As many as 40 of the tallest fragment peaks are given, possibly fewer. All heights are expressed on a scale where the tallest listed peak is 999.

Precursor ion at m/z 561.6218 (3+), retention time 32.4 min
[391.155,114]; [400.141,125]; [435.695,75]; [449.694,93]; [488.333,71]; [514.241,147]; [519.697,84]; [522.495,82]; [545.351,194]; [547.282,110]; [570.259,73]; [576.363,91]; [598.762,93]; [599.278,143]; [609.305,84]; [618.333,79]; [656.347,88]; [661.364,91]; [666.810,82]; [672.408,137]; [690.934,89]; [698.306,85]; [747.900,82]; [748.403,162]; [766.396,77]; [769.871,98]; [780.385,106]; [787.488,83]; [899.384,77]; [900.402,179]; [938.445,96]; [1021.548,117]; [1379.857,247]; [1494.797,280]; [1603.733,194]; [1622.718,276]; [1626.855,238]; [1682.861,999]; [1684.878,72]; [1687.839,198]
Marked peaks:
672.408: y6
1494.797: y13
747.900: y13^2
449.694: b8^2
570.259: b10^2 +LQ
598.762: b11^2 +G
391.155: b7-H2O^2
1682.861: prec
Match: GMDN(+0.98)DKHVLQGLINK
Estimated probability: 45%
Observed mass: 1681.844 Da

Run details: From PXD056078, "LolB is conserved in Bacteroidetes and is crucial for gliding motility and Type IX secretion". The sample analysed here came from Flavobacterium johnsoniae. Outer membrane fractions of Flavobacterium johnsoniae wild type and lolA1 or lolB1 deletion strains grown in rich CYE medium were compared by label-free proteomics. The aim was to see which outer membrane proteins and lipoproteins, especially gliding and Type IX secretion components, depend on LolA1 and LolB1. The digest was prepared with trypsin. The peptides were measured on timsTOF Pro.